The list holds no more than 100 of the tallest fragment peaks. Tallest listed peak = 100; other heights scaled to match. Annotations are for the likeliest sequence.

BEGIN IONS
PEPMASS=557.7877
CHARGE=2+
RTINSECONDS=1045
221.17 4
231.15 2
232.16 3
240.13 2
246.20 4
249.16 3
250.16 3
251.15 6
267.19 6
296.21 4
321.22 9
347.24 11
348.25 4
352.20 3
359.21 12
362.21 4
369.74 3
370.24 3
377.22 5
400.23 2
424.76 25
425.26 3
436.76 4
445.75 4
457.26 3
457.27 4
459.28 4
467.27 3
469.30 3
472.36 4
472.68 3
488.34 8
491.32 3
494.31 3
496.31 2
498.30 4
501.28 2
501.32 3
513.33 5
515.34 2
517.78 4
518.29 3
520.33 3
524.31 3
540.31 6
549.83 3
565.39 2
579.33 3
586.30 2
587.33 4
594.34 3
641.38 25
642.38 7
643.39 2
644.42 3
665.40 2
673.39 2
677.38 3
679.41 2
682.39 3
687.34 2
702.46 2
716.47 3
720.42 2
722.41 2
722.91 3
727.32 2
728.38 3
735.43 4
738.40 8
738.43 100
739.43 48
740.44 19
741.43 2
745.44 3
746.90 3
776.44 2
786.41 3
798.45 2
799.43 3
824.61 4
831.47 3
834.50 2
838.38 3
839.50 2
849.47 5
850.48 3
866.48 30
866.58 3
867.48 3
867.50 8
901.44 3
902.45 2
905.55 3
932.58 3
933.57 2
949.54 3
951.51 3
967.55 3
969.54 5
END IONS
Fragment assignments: 246.20 y(2), 347.24 y(3), 494.31 y(4), 641.38 y(5), 321.22 y(5)++, 738.43 y(6), 866.48 y(7), 967.55 y(8), 249.16 b(2), 377.22 b(3), 720.42 y(6)-H2O, 849.47 y(7)-NH3, 424.76 y(7)-H2O++, 949.54 y(8)-H2O, 231.15 b(2)-H2O, 359.21 b(3)-H2O, 457.27 b(4)-NH3, 221.17 a(2), 642.38 y(5) 13C, 739.43 y(6) 13C, 850.48 y(7)-NH3 13C
Best candidate: FTQPFFTAR, 0.99
Mods: none
Chemical formula: C54H75N13O13
Monoisotopic mass: 1113.5607 Da
Precursor mass error: +0.1 ppm
Matched intensity: 53%
From protein: Non-selective voltage-gated ion channel 1 (POR1, P04840)
Protein positions: 116-124
Taxon: Saccharomyces cerevisiae
Observed mass: 1113.561 Da
Order taken from the database: A8-R9

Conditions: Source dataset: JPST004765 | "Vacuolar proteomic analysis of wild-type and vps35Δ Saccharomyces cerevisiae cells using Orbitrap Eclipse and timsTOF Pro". The sample under study is from Saccharomyces cerevisiae. The protease used was trypsin. Fragment m/z values are accurate only to about 0.5.